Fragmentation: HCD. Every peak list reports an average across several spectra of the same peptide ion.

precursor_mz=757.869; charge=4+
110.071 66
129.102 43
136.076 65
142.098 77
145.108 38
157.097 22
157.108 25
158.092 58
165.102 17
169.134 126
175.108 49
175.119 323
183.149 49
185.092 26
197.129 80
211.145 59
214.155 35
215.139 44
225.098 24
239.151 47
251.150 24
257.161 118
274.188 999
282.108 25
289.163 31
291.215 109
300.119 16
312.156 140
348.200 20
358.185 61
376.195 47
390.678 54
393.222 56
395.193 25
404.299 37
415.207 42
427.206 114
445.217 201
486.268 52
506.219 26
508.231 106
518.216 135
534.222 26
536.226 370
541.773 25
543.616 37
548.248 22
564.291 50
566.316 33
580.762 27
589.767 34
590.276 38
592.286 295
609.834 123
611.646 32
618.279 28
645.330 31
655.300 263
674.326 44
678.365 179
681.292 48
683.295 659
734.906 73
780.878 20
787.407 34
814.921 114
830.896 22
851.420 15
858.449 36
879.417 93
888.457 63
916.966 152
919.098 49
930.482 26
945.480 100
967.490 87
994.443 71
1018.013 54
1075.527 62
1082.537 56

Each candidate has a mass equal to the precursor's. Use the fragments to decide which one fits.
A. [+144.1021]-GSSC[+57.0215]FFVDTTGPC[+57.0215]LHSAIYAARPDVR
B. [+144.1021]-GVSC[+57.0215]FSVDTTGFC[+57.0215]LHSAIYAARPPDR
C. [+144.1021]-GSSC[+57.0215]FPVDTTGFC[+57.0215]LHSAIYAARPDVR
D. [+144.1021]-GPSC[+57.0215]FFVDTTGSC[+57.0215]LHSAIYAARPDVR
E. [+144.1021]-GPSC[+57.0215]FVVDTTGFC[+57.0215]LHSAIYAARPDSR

[+144.1021]-GSSC[+57.0215]FPVDTTGFC[+57.0215]LHSAIYAARPDVR, choice C. b and y ions that find a matching peak: 14 for A, 4 for B, 23 for C, 11 for D and 2 for E.

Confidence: 0.99
Assigned peaks:
m/z 175.119: y1 +R
m/z 274.188: y2 +V
m/z 486.268: y4 +PD
m/z 566.316: y10++
m/z 609.834: y11++ +S
m/z 678.365: y12++ +H
m/z 734.906: y13++ +L
m/z 814.921: y14++ +C[+57.0215]
m/z 543.616: y14+++
m/z 888.457: y15++ +F
m/z 916.966: y16++ +G
m/z 611.646: y16+++
m/z 967.490: y17++ +T
m/z 645.330: y17+++
m/z 1018.013: y18++ +T
m/z 1075.527: y19++ +D
m/z 289.163: b2 +[+144.1021]-GS
m/z 376.195: b3 +S
m/z 536.226: b4 +C[+57.0215]
m/z 683.295: b5 +F
m/z 879.417: b7 +PV
m/z 994.443: b8 +D
m/z 919.098: b24+++
m/z 157.108: y1-H2O
m/z 158.092: y1-NH3
m/z 257.161: y2-NH3
m/z 930.482: y8-NH3
m/z 358.185: b3-H2O
m/z 518.216: b4-H2O
m/z 348.200: a3
m/z 508.231: a4
m/z 655.300: a5
m/z 851.420: a7
m/z 169.134: PV-CO internal
m/z 197.129: PV internal
m/z 225.098: HS internal
m/z 251.150: LH internal
m/z 312.156: PVD internal
m/z 110.071: immonium H
m/z 136.076: immonium Y
m/z 145.108: whole tag